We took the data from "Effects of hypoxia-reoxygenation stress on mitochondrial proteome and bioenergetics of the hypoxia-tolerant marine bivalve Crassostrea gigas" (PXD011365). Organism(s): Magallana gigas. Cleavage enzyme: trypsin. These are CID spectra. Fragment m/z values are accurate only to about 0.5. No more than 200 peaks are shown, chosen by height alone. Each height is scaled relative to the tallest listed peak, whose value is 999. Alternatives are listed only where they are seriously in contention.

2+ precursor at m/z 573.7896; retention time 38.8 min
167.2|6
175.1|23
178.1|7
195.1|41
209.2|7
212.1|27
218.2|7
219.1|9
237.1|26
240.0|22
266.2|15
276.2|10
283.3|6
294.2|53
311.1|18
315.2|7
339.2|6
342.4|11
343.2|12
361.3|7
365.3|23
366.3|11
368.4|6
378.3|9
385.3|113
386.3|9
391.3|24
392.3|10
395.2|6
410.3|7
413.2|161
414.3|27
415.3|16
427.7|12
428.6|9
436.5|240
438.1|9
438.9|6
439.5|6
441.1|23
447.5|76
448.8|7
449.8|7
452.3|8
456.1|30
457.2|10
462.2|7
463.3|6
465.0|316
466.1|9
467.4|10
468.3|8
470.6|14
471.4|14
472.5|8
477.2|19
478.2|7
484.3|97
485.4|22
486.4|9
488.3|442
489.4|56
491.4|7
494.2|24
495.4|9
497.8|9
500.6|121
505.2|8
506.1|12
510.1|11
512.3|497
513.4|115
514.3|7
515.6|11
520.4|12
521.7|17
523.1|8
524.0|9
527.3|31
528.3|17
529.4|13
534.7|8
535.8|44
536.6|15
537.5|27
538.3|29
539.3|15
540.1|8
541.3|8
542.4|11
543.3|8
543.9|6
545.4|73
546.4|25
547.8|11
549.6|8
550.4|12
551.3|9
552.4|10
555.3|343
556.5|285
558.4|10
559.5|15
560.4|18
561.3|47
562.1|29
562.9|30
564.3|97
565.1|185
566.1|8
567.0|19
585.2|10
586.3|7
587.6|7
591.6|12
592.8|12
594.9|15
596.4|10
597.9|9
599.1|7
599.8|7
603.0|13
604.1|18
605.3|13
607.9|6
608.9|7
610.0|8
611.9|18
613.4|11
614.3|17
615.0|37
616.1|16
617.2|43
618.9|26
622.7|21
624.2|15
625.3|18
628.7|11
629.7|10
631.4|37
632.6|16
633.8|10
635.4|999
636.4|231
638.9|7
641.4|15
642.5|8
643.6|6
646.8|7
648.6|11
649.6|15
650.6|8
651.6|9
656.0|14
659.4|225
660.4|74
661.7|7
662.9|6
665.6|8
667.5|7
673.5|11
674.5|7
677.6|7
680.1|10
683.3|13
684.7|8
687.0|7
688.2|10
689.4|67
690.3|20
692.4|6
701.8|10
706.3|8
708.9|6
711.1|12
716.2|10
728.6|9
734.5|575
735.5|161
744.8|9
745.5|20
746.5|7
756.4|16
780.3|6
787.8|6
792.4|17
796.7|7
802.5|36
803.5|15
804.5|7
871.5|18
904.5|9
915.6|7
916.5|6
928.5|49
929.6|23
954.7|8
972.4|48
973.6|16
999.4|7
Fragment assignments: [(175.1, "y1"), (391.3, "y3"), (488.3, "y4"), (635.4, "y5"), (734.5, "y6"), (436.5, "y7 2+"), (928.5, "y8"), (465.0, "y8 2+"), (500.6, "y9 2+"), (413.2, "b4"), (512.3, "b5"), (659.4, "b6"), (972.4, "b9"), (385.3, "a4"), (484.3, "a5"), (565.1, "parent-H2O 2+"), (414.3, "b4 isotope"), (489.4, "y4 isotope"), (513.4, "b5 isotope"), (636.4, "y5 isotope"), (660.4, "b6 isotope"), (735.5, "y6 isotope"), (929.6, "y8 isotope"), (973.6, "b9 isotope")]
Sequence: FAGHVFPSER
Assignment confidence: 99%
Modified residues: none | Formula: C53H75N15O14 | Monoisotopic mass: 1145.5618 Da | Error: +2.5 ppm | Backbone bonds with an ion: 8 of 9 | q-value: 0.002 | Order taken from the database: S8-E9